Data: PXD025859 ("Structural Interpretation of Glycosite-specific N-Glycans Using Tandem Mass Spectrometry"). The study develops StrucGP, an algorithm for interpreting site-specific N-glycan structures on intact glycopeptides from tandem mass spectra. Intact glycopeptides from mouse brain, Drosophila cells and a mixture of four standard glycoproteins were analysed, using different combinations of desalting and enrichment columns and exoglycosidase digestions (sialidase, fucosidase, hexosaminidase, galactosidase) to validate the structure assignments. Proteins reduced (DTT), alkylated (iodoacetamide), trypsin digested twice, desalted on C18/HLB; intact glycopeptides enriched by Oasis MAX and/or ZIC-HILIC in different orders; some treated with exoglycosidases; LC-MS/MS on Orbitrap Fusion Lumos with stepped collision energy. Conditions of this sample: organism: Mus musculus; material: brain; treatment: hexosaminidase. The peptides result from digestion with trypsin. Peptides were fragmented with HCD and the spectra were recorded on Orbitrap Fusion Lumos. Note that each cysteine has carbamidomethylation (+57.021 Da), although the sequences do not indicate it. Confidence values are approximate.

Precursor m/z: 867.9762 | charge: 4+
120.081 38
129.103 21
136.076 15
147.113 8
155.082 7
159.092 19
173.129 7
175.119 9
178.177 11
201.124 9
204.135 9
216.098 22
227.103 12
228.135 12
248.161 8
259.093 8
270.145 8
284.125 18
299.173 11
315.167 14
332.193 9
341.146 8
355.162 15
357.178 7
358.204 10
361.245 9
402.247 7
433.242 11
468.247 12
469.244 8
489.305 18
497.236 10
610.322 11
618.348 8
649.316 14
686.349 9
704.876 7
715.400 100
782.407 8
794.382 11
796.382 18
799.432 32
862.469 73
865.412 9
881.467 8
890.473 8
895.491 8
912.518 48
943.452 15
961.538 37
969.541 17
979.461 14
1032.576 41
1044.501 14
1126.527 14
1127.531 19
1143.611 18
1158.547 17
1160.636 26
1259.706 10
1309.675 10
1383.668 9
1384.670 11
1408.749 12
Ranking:
#1 IKQDSNLIGPEGGVLSSTVVSQVQAVFPEGALTK [confident]
Modified residues: none
Monoisotopic mass: 3467.8512 Da
Error: +7.1 ppm
Explained intensity: 69%
Backbone bonds with an ion: 17 of 33
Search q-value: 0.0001
Stretches of unproven order: I1-N6, P10-G13, L15-Q22, G30-A31
Fragment matches:
120.081 38 immonium F
129.103 21 y(1)-H2O
136.076 15 ?
147.113 8 y(1)
155.082 7 int(GP)
159.092 19 ?
173.129 7 int(LS-CO)
175.119 9 ?
178.177 11 ?
201.124 9 int(LS)
204.135 9 ?
216.098 22 int(SQ)
227.103 12 int(PE)
228.135 12 int(NL)
248.161 8 y(2)
259.093 8 ?
270.145 8 ?
284.125 18 int(GPE)
299.173 11 int(VQA)
315.167 14 int(SNL)
332.193 9 ?
341.146 8 int(GPEG)
355.162 15 int(PEGA)
357.178 7 ?
358.204 10 y(7)^2
361.245 9 y(3)
402.247 7 ?
433.242 11 ?
468.247 12 b(4)-NH3
469.244 8 ?
489.305 18 y(5)
497.236 10 ?
610.322 11 ?
618.348 8 y(6)
649.316 14 ?
686.349 9 b(6)
704.876 7 b(14)^2
715.400 100 y(7)
782.407 8 b(7)-NH3
794.382 11 ?
796.382 18 ?
799.432 32 b(7)
862.469 73 y(8)
865.412 9 ?
881.467 8 ?
890.473 8 ?
895.491 8 b(8)-NH3
912.518 48 b(8)
943.452 15 ?
961.538 37 y(9)
969.541 17 b(9)
979.461 14 ?
1032.576 41 y(10)
1044.501 14 ?
1126.527 14 ?
1127.531 19 ?
1143.611 18 y(11)-NH3
1158.547 17 ?
1160.636 26 y(11)
1259.706 10 y(12)
1309.675 10 b(13)
1383.668 9 ?
1384.670 11 ?
1408.749 12 b(14)